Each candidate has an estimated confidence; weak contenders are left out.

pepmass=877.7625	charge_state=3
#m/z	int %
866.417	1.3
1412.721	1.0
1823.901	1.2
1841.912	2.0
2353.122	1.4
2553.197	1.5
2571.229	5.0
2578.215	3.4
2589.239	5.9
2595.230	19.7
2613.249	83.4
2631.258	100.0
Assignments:
1412.721  y_10
1841.912  y_14
2353.122  b_20
1823.901  y_14-18
2631.258  p
Putative peptide: GFGPGKMDSRGEHRQDRRERPY (0.60) or other (0.40)

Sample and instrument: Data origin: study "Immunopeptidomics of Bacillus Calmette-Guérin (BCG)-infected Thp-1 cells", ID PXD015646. Digestion: none; peptides measured without protease treatment. Which instrument? Orbitrap Fusion Lumos.